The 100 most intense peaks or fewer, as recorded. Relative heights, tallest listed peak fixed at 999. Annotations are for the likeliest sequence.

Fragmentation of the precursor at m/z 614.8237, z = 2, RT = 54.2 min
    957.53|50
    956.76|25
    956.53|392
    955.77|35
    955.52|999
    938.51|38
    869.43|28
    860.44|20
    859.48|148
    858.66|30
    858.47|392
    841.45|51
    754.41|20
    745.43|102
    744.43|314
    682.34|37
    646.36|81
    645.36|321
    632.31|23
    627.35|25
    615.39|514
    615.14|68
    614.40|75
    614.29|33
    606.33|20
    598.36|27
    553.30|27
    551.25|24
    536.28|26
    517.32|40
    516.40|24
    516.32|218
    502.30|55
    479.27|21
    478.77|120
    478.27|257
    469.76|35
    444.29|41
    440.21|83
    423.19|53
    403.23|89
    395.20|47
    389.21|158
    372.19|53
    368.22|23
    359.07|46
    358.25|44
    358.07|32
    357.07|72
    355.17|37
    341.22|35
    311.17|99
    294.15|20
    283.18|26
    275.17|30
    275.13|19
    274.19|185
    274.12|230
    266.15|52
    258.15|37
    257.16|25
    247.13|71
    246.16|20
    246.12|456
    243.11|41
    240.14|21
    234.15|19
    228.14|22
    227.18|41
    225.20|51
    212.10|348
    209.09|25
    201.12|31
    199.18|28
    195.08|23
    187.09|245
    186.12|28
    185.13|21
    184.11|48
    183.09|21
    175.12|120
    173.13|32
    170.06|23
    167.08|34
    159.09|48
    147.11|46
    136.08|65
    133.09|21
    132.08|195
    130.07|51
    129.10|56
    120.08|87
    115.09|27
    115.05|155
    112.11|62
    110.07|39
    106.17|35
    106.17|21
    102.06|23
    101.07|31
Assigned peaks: 102.06 (Imm-E), 159.09 (Imm-W), 175.12 (y1), 184.11 (internal PN-CO), 212.10 (internal PN), 246.12 (a2), 247.13 (a2+i), 257.16 (y2-NH3), 274.12 (b2), 274.19 (y2), 275.13 (b2+i), 311.17 (internal PNV), 403.23 (y3), 440.21 (internal PNVE), 469.76 (y8-NH3(2+)), 478.27 (y8(2+)), 478.77 (y8(2+)+i), 479.27 (y8(2+)+2i), 516.32 (y4), 517.32 (y4+i), 553.30 (internal PNVEI), 627.35 (y5-H2O), 645.36 (y5), 646.36 (y5+i), 682.34 (internal PNVEIE), 744.43 (y6), 745.43 (y6+i), 841.45 (y7-NH3), 858.47 (y7), 859.48 (y7+i), 938.51 (y8-NH3), 955.52 (y8), 956.53 (y8+i), 957.53 (y8+2i)
Possible identities:
  SWPNVEIEVR (confidence 0.99)
Intensity explained: 61% | Backbone bonds with an ion: 8 of 9 | Source protein: Probable proline--tRNA ligase, mitochondrial (AIM10, P39965) | Neutral mass: 1227.633 Da | Residues the ladder does not order: S1-W2

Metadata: Sample species: Saccharomyces cerevisiae. Sample conditions: material: mitochondria; genotype: fmp40 deletion; method: Orbitrap Exploris 480, DDA positive mode. Peptides were produced with trypsin as the protease. Fragmentation by HCD.